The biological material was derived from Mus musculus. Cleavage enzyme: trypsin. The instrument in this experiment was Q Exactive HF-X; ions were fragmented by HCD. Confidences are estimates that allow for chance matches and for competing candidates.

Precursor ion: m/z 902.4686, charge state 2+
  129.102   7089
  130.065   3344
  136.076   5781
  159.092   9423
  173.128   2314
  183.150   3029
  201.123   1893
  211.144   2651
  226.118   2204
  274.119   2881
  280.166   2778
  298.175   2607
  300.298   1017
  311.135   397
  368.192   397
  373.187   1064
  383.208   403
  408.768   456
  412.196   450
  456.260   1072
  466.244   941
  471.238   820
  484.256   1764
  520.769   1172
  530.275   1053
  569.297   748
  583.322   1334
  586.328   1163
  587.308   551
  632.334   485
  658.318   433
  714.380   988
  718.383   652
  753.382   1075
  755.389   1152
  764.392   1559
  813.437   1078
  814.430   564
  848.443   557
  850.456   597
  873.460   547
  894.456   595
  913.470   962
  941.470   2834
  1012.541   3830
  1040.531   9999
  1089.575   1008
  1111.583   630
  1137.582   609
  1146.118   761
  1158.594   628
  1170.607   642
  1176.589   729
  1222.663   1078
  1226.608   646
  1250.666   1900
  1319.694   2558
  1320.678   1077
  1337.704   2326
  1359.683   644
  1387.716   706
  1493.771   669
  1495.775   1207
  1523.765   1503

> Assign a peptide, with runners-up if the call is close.
#1 LRMEPQWVPISWVY (99%)

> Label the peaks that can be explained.
136.076 = immonium Y | 159.092 = immonium W | 173.128 = int(IS-CO) | 183.150 = int(PI-CO) | 201.123 = int(IS) | 211.144 = int(PI) | 226.118 = int(PQ) | 274.119 = int(SW) | 280.166 = int(PIS-H2O) | 298.175 = int(PIS) | 373.187 = int(SWV) | 383.208 = int(WVP) | 412.196 = int(PQW) | 471.238 = b7 2+ | 484.256 = int(PISW) | 520.769 = b8 2+ | 530.275 = b4 | 569.297 = b9 2+ | 583.322 = int(PISWV) | 753.382 = b12-H2O 2+ | 755.389 = b6 | 764.392 = y6 | 913.470 = a7 | 941.470 = b7 | 1012.541 = a8 | 1040.531 = b8 | 1137.582 = b9 | 1250.666 = b10 | 1319.694 = b11-H2O | 1320.678 = b11-NH3 | 1337.704 = b11 | 1495.775 = a12 | 1523.765 = b12

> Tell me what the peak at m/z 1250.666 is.
The peak at m/z 1250.666 is b10: the first 10 residues (LRMEPQWVPI), charge 1+.

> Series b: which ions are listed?
b4, b6, b7, b8, b9, b10, b11 and b12.